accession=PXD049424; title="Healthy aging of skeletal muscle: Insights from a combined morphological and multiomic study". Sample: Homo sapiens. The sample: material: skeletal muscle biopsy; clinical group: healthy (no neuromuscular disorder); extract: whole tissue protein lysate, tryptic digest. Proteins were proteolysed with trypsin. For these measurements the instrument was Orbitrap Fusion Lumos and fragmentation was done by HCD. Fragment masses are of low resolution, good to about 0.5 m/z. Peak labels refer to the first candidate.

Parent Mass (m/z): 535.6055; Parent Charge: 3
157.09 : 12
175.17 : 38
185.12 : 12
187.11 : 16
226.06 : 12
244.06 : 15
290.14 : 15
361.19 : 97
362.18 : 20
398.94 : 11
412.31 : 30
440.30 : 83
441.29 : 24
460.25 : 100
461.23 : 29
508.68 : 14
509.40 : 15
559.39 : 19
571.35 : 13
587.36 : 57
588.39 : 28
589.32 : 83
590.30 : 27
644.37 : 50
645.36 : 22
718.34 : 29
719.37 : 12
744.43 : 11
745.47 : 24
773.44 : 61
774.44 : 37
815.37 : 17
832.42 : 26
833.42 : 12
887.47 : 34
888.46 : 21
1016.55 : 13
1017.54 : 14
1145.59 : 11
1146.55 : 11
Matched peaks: y1 +R 175.17 | y2 +D 290.14 | y3 +A 361.19 | y4 +V 460.25 | y5 +E 589.32 | y6 +E 718.34 | y7 +N 832.42 | b4 440.30 | b5 +F 587.36 | b6 +G 644.37 | b7 +E 773.44 | b8 +N 887.47 | b9 +E 1016.55 | b9++ 508.68 | b10 +E 1145.59 | y1-H2O 157.09 | y5-H2O 571.35 | y7-NH3 815.37 | a4 412.31 | a5 559.39 | y3 isotope 362.18 | b4 isotope 441.29 | y4 isotope 461.23 | b5 isotope 588.39 | y5 isotope 590.30 | b6 isotope 645.36 | y6 isotope 719.37 | b7 isotope 774.44 | y7 isotope 833.42 | b8 isotope 888.46
Matches: {"RIGIFGENEEVADR": "confident, 99%"}
Calculated mass: 1603.7954 Da | Explained intensity: 88% | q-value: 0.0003 | Neutral mass: 1603.795 Da | Stretches of unproven order: R1-I4